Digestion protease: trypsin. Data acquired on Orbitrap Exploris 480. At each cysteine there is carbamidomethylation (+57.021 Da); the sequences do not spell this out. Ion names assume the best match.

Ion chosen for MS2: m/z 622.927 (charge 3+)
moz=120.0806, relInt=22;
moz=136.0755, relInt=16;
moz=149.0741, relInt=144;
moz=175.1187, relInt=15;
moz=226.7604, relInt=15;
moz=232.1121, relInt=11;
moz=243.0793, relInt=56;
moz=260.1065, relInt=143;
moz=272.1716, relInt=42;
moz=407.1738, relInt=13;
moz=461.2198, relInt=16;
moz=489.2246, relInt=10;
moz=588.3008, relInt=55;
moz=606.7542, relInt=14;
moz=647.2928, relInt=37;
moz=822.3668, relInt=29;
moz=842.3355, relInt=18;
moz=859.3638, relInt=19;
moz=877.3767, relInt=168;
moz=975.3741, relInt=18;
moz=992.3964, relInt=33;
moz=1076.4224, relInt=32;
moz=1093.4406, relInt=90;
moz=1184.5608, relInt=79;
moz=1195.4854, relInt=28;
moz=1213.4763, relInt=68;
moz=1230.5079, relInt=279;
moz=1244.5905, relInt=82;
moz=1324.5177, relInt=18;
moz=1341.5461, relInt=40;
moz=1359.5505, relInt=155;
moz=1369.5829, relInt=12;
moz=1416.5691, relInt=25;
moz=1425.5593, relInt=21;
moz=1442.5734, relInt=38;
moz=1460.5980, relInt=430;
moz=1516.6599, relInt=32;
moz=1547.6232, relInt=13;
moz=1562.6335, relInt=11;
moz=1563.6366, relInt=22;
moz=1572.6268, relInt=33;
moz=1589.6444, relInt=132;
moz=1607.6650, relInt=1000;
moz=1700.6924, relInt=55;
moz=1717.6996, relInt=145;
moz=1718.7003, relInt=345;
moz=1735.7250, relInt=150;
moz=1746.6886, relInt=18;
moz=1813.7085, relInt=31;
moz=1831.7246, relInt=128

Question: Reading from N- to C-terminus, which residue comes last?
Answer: That is arginine (R).

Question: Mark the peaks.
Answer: 175.1187: y1+, 272.1716: y2+, 588.3008: y4+, 877.3767: y6+, 992.3964: y7+, 1093.4406: y8+, 1230.5079: y9+, 1359.5505: y10+, 1460.5980: y11+, 1607.6650: y12+, 1735.7250: y13+, 260.1065: b2+, 407.1738: b3+, 859.3638: y6-H2O+, 975.3741: y7-NH3+, 1076.4224: y8-NH3+, 1213.4763: y9-NH3+, 606.7542: y9-H2O++, 1341.5461: y10-H2O+, 1589.6444: y12-H2O+, 1717.6996: y13-H2O+, 1718.7003: y13-NH3+, 243.0793: b2-NH3+, 232.1121: a2+, 120.0806: imm. F

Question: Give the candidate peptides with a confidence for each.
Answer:
* MQFTEHTDCECRPR | 0.99

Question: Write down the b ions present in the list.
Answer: b2 and b3.

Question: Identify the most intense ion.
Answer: Ion: y12+. m/z: 1607.6650. Corresponds to the last 12 residues (FTEHTDCECRPR), charge 1+.